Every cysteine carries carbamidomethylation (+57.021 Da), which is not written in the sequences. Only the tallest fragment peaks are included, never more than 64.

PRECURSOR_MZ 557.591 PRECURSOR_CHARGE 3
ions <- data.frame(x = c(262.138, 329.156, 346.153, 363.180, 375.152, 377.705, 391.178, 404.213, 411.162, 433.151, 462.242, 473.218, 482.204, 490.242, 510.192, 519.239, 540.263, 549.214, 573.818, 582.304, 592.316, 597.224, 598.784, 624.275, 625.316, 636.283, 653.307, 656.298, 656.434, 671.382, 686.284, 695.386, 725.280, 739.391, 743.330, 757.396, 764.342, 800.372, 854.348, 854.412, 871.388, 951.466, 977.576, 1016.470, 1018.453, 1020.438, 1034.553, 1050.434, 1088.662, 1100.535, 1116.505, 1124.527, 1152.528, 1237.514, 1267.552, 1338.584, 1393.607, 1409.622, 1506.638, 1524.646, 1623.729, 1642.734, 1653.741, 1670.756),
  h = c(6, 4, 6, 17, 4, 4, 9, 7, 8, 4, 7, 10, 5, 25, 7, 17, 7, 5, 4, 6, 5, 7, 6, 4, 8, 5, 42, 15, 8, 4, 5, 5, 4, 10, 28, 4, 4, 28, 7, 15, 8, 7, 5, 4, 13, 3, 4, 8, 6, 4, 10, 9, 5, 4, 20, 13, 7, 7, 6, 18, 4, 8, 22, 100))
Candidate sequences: unassigned
Precursor neutral mass: 1669.751 Da

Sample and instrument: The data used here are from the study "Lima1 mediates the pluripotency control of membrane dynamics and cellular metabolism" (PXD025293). Sample organism: Mus musculus. Recorded for this sample: treatment: proximity-dependent biotinylation of Lima1 interactors; extract: anti-biotin antibody enrichment of biotinylated peptides. Cleavage enzyme: trypsin. Spectra from timsTOF Pro. Where isotope peaks gave a fragment's charge, it was converted to its singly charged m/z.